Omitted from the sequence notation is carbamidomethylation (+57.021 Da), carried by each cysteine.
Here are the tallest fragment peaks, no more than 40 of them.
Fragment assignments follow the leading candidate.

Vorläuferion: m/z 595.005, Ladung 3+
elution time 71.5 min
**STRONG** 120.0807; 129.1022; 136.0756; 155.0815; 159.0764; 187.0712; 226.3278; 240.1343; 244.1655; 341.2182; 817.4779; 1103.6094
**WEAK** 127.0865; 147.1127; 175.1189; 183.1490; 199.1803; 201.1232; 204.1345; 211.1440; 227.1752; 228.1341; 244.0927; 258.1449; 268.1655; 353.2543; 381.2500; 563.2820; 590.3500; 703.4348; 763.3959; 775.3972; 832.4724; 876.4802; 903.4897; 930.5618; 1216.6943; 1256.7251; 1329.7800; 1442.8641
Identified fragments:
147.1127  y1+
244.1655  y2+
341.2182  y3+
775.3972  y7+
903.4897  y8+
1103.6094  y10+
1216.6943  y11+
1329.7800  y12+
1442.8641  y13+
187.0712  b2+
244.0927  b3+
129.1022  y1-H2O+
159.0764  a2+
127.0865  int. GP-CO
155.0815  int. GP
183.1490  int. PL-CO
199.1803  int. LL-CO
201.1232  int. IS
211.1440  int. PL
227.1752  int. LL
268.1655  int. GPL
381.2500  int. GPLL
136.0756  imm. Y
Best hit: DAGPLLISLKDGYVPPK
Conf.: confident, 99%
PTMs: none
Formula: C83H135N19O24
Bonds covered: 11 of 16
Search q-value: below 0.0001
Protein: Coronin-1A (Coro1a, Q91ZN1)
Residues: 384-400
Order not shown by the fragments: D1-A2, S8-L9, D11-V14

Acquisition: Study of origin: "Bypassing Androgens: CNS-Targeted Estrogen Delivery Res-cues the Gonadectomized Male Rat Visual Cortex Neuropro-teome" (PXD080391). This sample is of Rattus norvegicus origin. Sample conditions: strain: Brown Norway; material: visual cortex. Proteins were cut into peptides with trypsin. Mass spectrometer: Orbitrap Exploris 480.